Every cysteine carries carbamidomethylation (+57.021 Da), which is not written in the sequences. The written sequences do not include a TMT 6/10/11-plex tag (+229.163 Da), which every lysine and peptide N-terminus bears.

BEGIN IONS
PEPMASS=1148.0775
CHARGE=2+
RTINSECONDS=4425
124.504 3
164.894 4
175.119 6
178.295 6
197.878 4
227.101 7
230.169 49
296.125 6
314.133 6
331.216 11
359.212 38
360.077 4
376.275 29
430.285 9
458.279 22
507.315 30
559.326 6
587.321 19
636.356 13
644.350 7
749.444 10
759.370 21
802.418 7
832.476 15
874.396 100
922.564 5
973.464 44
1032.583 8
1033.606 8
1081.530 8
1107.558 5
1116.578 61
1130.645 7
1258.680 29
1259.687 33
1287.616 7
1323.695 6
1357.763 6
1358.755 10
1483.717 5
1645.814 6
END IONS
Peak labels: internal PE 227.101; cleaved tag 230.169; internal PES-H2O 296.125; internal PES 314.133; a1 331.216; b1 359.212; y1 376.275; a2 430.285; b2 458.279; y2 507.315; a3 559.326; b3 587.321; y3 636.356; b4 644.350; y4 749.444; b5 759.370; y5-CH4SO 832.476; b6 874.396; b7 973.464; y9-CH4SO 1258.680; y9-CH4SO isotope 1259.687; y10-CH4SO 1357.763
Ranked matches: {"EVEGDDVPESIM[Oxidation]LEMK": 0.99}
PTMs: oxidation on M12; Molecular formula: C92[13C]8H165N19[15N]2O35S2; Theoretical neutral mass: 2294.1427 Da; Mass error: -1.0 ppm; Explained intensity: 75%; Backbone bonds with an ion: 11 of 15; Measured neutral mass: 2294.140 Da

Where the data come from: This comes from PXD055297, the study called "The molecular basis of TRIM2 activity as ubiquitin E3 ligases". The study covers Homo sapiens and Mus musculus. Lysis, reduction/alkylation, SP3 trypsin digestion, TMT isobaric labelling, pooling, offline high pH reversed-phase fractionation; nanoLC C18 with DDA on Orbitrap Fusion Lumos, positive mode. Conditions of this sample: method: TMT isobaric labelling, high pH reversed-phase fractionation, nanoLC-MS/MS DDA; fraction: fraction 7. The protease used was trypsin. Peptide fragmentation: HCD.